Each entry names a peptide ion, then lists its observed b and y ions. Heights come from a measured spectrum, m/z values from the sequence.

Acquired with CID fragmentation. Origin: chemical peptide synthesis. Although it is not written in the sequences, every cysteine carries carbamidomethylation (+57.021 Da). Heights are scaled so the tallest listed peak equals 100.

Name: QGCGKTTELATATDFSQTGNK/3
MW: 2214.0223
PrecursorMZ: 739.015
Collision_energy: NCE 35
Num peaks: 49
210.116 1 y4²⁺
261.156 8 y2
266.121 2 b5²⁺
274.145 4 y5²⁺
318.177 21 y3
346.118 4 b3
367.169 1 b7²⁺
391.196 4 y7²⁺
403.139 4 b4
419.225 55 y4
431.690 9 b8²⁺
488.232 10 b9²⁺
499.233 10 y9²⁺
523.750 36 b10²⁺
531.234 9 b5
547.283 36 y5
574.274 47 b11²⁺
585.275 19 y11²⁺
609.793 82 b12²⁺
620.794 6 y12²⁺
632.282 9 b6
634.315 81 y6
660.317 58 b13²⁺
677.336 17 y13²⁺
717.830 72 b14²⁺
733.330 9 b7
781.384 64 y7
791.364 79 b15²⁺
792.381 21 y15²⁺
834.880 42 b16²⁺
862.372 13 b8
896.411 64 y8
898.910 48 b17²⁺
906.952 9 y17²⁺
935.463 5 y18²⁺
949.433 58 b18²⁺
975.456 21 b9
977.944 23 b19²⁺
997.458 100 y9
1015.478 11 y19²⁺
1046.494 26 b10
1068.496 23 y10
1147.541 11 b11
1169.543 23 y11
1218.578 8 b12
1240.580 3 y12
1319.626 2 b13
1353.664 1 y13
1434.653 1 b14

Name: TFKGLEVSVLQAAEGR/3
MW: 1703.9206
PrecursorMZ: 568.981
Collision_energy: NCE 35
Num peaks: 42
175.119 1 y1
181.095 1 y3²⁺
189.113 1 b3²⁺
232.140 19 y2
249.123 2 b2
252.132 1 y5²⁺
274.166 11 b5²⁺
316.162 9 y6²⁺
338.687 1 b6²⁺
361.183 36 y3
372.704 20 y7²⁺
377.218 4 b3
388.221 3 b7²⁺
422.238 11 y8²⁺
431.737 5 b8²⁺
432.220 91 y4
434.240 3 b4
465.754 5 y9²⁺
481.271 35 b9²⁺
503.257 71 y5
515.288 8 y10²⁺
537.813 44 b10²⁺
547.324 15 b5
579.809 2 y11²⁺
601.843 64 b11²⁺
631.316 77 y6
637.361 100 b12²⁺
664.862 4 y13²⁺
672.880 40 b13²⁺
676.366 9 b6
728.910 10 y14²⁺
737.401 51 b14²⁺
744.400 37 y7
765.912 4 b15²⁺
775.435 17 b7
802.444 1 y15²⁺
843.468 4 y8
862.467 8 b8
930.500 3 y9
961.535 24 b9
1074.619 6 b10
1202.678 1 b11

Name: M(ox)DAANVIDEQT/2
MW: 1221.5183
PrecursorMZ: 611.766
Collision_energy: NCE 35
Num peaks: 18
248.124 8 y2
263.070 2 b2
334.107 6 b3
377.167 7 y3
405.144 10 b4
492.194 58 y4
519.187 16 b5
605.278 9 y5
618.255 30 b6
704.346 13 y6
731.339 100 b7
818.389 10 y7
846.366 19 b8
889.426 3 y8
960.463 1 y9
975.409 30 b9
1075.490 1 y10
1103.467 12 b10

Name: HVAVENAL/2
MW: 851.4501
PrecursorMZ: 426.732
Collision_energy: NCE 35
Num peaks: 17
132.102 10 y1
203.139 4 y2
204.124 1 b4²⁺
237.135 1 b2
268.645 1 b5²⁺
308.172 1 b3
317.182 3 y3
325.666 11 b6²⁺
361.185 100 b7²⁺
407.240 13 b4
446.225 3 y4
536.283 7 b5
545.293 1 y5
616.330 1 y6
650.326 25 b6
715.398 1 y7
721.363 72 b7

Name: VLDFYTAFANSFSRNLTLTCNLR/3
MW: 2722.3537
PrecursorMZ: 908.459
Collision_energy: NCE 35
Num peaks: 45
281.642 2 y4²⁺
288.203 2 y2
328.187 4 b3
402.246 4 y3
439.232 2 y7²⁺
475.255 4 b4
495.774 2 y8²⁺
562.277 18 y4
630.846 5 y10²⁺
638.318 12 b5
663.324 52 y5
674.362 10 y11²⁺
739.366 8 b6
747.896 7 y12²⁺
776.408 53 y6
791.412 6 y13²⁺
810.396 20 b14²⁺
810.403 20 b7
848.433 30 y14²⁺
867.418 30 b15²⁺
877.456 100 y7
883.952 38 y15²⁺
923.960 56 b16²⁺
957.472 53 b8
957.486 53 y16²⁺
974.484 32 b17²⁺
990.540 9 y8
993.005 26 y17²⁺
1028.509 9 b9
1031.026 9 b18²⁺
1043.529 55 y18²⁺
1081.549 18 b19²⁺
1104.583 6 y9
1125.060 30 y19²⁺
1142.552 8 b10
1161.565 7 b20²⁺
1198.594 25 y20²⁺
1218.586 1 b21²⁺
1229.584 4 b11
1256.108 74 y21²⁺
1260.684 5 y10
1275.128 12 b22²⁺
1376.652 3 b12
1463.684 2 b13
1619.785 2 b14

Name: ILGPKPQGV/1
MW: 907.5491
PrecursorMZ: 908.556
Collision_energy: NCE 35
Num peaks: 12
284.197 1 b3
303.166 1 y3
381.250 1 b4
400.219 35 y4
509.345 28 b5
528.314 10 y5
606.397 3 b6
625.367 28 y6
682.388 100 y7
734.456 21 b7
791.477 13 b8
795.472 12 y8

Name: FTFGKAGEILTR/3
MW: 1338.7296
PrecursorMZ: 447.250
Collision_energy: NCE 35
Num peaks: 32
175.119 1 y1
195.129 1 y3²⁺
249.123 18 b2
251.671 2 y4²⁺
276.167 2 y2
316.192 1 y5²⁺
326.676 1 b6²⁺
344.703 1 y6²⁺
355.187 1 b7²⁺
380.222 1 y7²⁺
389.251 7 y3
396.192 1 b3
419.708 2 b8²⁺
444.269 1 y8²⁺
453.213 1 b4
472.780 16 y9²⁺
476.250 2 b9²⁺
502.335 2 y4
532.792 1 b10²⁺
546.314 100 y10²⁺
581.308 1 b5
583.316 1 b11²⁺
596.838 18 y11²⁺
631.377 1 y5
652.345 1 b6
688.399 1 y6
709.367 1 b7
759.436 1 y7
838.409 2 b8
887.531 1 y8
944.552 1 y9
951.493 1 b9